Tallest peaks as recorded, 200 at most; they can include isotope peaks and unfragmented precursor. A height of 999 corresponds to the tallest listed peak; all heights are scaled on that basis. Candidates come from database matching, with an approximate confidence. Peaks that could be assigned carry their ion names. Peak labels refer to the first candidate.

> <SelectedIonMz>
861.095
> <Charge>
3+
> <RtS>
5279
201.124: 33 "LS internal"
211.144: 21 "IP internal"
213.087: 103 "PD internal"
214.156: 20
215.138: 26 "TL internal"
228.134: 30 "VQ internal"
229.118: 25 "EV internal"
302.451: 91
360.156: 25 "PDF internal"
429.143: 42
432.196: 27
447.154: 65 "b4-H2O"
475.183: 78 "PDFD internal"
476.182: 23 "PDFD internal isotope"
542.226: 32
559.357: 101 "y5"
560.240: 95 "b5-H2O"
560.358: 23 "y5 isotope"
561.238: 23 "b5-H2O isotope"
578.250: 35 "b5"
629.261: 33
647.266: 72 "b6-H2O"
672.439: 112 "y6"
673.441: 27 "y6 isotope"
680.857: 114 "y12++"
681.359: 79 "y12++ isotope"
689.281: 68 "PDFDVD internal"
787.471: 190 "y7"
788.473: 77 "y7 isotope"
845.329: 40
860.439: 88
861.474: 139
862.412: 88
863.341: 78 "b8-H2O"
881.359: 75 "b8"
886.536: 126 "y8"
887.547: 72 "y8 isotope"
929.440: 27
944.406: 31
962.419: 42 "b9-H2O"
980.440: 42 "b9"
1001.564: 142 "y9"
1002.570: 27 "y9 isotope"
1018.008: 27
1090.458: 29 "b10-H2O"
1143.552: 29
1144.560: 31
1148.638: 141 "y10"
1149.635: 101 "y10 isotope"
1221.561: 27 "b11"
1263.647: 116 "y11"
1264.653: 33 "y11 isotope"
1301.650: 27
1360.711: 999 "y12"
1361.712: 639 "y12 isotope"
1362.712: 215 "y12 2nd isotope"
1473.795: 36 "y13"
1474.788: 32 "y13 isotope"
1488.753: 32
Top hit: Q(+0.98)SM(+15.99)TLSSEVQIPDFDVDLGTILR, probability 98%
Molecular formula: C111H181N27O41S
Monoisotopic mass: 2580.2629 Da
Matched intensity: 85%
Species: Homo sapiens
Neutral mass: 2580.263 Da
Residues whose order the peaks leave open: Q1-L5, S6-E8, G19-R23

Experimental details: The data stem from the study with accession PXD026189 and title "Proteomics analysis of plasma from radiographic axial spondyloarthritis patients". Biological source: Homo sapiens. Experimental condition: material: depleted plasma; treatment: adalimumab; clinical group: axial spondyloarthritis, non-responder. The proteins had been digested by trypsin. Note that the instrument was Q Exactive HF.